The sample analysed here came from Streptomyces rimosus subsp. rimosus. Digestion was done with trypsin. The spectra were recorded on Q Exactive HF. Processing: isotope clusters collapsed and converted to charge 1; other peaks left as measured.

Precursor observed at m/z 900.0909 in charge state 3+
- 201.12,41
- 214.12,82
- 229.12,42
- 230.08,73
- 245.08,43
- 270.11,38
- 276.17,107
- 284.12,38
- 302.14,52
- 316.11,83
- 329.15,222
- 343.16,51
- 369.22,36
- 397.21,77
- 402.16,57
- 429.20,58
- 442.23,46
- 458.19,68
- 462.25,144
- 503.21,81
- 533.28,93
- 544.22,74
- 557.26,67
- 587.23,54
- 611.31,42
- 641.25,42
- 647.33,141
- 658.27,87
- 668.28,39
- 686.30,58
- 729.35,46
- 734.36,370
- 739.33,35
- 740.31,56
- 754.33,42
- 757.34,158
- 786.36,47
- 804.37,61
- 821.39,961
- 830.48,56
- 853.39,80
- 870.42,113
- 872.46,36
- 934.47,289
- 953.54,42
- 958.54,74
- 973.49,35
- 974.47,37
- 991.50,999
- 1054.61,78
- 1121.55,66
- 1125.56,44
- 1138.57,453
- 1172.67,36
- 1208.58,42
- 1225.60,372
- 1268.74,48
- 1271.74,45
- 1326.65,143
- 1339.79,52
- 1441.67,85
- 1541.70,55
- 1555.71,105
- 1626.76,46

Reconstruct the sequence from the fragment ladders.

Precursor m/z 900.0909, charge 3+, neutral mass 2697.251 Da.

y series, read from the C-terminus, beginning at water plus a proton (19.018):
y2 276.17: +257.15 = maybe E + K, or R + T; order not shown
y3 462.25: +186.08 = W
y4 533.28: +71.03 = A
y5 647.33: +114.05 = N
y6 734.36: +87.03 = S
y7 821.39: +87.03 = S
y8 934.47: +113.08 = L/I
y9 991.50: +57.03 = G
y10 1138.57: +147.07 = F
y11 1225.60: +87.03 = S
y12 1326.65: +101.05 = T
y13 1441.67: +115.02 = D
y14 1555.71: +114.04 = N
y15 1626.76: +71.05 = A
What is left from the last y ion to MH+: 1071.50 = unidentified residues

b ladder from the N-terminus, baseline proton = 1.007:
b2 214.12: +213.11 = maybe G + R, or N + V; order not shown
b3 329.15: +115.03 = D
b4 442.23: +113.08 = L/I
b5 557.26: +115.03 = D
b6 686.30: +129.04 = E
b7 757.34: +71.04 = A
b8 870.42: +113.08 = L/I

Between the cleavages of b 870.42 and y 1626.76, by the precursor mass: 202.09 = maybe A + M, or T + T; order not shown

Putting the steps together: {213.11}DLDEAL{202.09}ANDTSFGLSSNAW{257.15}. This is not a full sequence. Each L may be isoleucine.

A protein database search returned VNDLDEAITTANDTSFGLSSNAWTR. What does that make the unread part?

Gap 213.11 -> VN (213.111)
Gap 202.09 -> TT (202.095)
Gap 257.15 -> TR (257.149)
The peptide's calculated mass is 2697.252 Da.

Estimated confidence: near certain, 99%
Peak identities:
internal LS: 201.12
b2: 214.12
internal DL: 229.12
internal ND: 230.08
internal DE: 245.08
y2: 276.17
internal DEA: 316.11
b3: 329.15
internal NDL: 343.16
internal TAND: 402.16
internal LDEA: 429.20
b4: 442.23
internal NDLD: 458.19
y3: 462.25
y4: 533.28
b5: 557.26
y5: 647.33
b6: 686.30
a7: 729.35
y6: 734.36
b7-H2O: 739.33
b7-NH3: 740.31
b7: 757.34
y7-NH3: 804.37
y7: 821.39
b8-NH3: 853.39
b8: 870.42
y8: 934.47
y9-H2O: 973.49
y9-NH3: 974.47
y9: 991.50
y10: 1138.57
y11-NH3: 1208.58
y11: 1225.60
y12: 1326.65
y13: 1441.67
y14: 1555.71
y15: 1626.76